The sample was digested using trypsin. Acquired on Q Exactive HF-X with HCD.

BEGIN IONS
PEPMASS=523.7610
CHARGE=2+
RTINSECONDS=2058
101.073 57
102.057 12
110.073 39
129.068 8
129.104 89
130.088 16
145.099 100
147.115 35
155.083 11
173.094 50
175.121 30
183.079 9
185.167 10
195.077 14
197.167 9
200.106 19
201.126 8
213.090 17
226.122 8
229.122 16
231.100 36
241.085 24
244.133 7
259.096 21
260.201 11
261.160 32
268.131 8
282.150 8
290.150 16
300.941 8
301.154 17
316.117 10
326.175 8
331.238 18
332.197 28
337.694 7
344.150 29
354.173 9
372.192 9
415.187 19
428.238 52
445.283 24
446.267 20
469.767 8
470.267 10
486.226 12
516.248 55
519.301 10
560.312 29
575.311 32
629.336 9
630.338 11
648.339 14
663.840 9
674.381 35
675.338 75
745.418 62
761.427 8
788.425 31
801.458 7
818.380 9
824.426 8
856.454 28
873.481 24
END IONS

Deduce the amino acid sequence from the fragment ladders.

The 2+ precursor at m/z 523.7610 corresponds to a neutral mass of 1045.507 Da.

The y-ion series, read from the C-terminus, with a start of 19.018 (water plus a proton):
y1 147.115: +128.097 = K
y2 261.160: +114.045 = N
y3 332.197: +71.037 = A
y4 445.283: +113.086 = L/I
y5 560.312: +115.029 = D
y6 675.338: +115.026 = D
y7 788.425: +113.087 = L/I
From the final y ion to the whole peptide (MH+): 258.09 = a mass that would fit E + E

These singly charged ions give only part of the sequence: {258.09}LDDLANK. Any L could be I.

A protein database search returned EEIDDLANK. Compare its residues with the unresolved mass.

EE weighs 258.085, for the gap of 258.09.
The whole peptide comes to 1045.493 Da, against 1045.507 measured.

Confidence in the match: 99%
Matched peaks: y_1-H2O (129.104); y_6 (675.338); a_2 (231.100); y_1 (147.115); y_2 (261.160); y_7 (788.425); int. IDD (344.150); y_5 (560.312); y_3 (332.197); y_4 (445.283); b_2-H2O (241.085); b_2 (259.096); int. DDLA (415.187); y_1-NH3 (130.088); a_1 (102.057); b_3-H2O (354.173); y_2-NH3 (244.133)
Likely also present: TAQAVEDAIK/2 at m/z 523.29, with b_2 (173.094); y_2 (260.201); b_3 (301.154); y_3 (331.238); b_4 (372.192); y_4 (446.267); y_5 (575.311); y_6 (674.381); y_7 (745.418); y_8 (873.481)